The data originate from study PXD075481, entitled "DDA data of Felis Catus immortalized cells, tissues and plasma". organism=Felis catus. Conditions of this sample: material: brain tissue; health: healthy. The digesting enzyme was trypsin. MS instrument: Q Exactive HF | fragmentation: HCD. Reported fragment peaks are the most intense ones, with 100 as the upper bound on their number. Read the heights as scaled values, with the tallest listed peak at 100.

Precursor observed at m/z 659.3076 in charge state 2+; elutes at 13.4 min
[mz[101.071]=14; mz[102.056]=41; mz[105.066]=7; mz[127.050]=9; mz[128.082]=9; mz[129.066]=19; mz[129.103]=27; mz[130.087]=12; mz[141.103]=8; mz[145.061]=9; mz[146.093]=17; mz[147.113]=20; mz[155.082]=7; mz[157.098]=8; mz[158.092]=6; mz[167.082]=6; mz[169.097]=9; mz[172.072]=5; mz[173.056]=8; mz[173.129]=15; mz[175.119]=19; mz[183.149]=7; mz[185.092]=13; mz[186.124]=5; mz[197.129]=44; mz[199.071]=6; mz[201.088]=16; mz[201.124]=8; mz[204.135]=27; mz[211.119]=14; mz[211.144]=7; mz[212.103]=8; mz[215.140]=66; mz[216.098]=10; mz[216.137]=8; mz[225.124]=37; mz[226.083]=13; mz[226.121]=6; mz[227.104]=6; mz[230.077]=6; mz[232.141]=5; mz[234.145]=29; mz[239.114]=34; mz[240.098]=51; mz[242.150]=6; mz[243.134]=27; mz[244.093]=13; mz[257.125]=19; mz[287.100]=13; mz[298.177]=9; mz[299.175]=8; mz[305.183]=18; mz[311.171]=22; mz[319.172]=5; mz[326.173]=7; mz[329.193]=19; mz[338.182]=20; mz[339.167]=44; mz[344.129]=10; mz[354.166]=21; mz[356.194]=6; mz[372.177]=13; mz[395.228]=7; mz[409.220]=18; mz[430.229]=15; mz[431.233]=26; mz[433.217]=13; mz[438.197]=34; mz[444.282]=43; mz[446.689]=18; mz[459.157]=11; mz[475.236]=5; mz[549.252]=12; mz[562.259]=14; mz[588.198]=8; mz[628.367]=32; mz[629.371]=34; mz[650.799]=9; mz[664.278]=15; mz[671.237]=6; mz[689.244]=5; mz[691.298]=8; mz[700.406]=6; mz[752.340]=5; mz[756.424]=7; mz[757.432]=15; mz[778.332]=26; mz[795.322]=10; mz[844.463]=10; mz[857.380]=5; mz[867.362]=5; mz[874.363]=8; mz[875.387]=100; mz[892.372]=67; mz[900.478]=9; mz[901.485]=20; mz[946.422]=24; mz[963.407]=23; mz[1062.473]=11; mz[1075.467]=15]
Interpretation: ELEAPSEENSGR 99%
Molecular formula: C52H84N16O24; Precursor mass error: +12.3 ppm; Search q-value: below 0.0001; Taxon: Felis catus; Stretches of unproven order: E1-L2
Peak identities: 102.056 = a1, 158.092 = y1-NH3, 175.119 = y1, 215.140 = a2, 225.124 = b2-H2O, 232.141 = y2, 243.134 = b2, 319.172 = y3, 354.166 = b3-H2O, 372.177 = b3, 433.217 = y4, 438.197 = y8(2+), 562.259 = y5, 691.298 = y6, 778.332 = y7, 857.380 = y8-H2O, 875.387 = y8, 946.422 = y9, 1075.467 = y10
Likely also present: QQVAPMDDETGK/2 at m/z 659.80, with 147.113 = y1, 204.135 = y2, 257.125 = b2, 305.183 = y3, 356.194 = b3, 549.252 = y5, 664.278 = y6, 795.322 = y7, 892.372 = y8, 963.407 = y9, 1062.473 = y10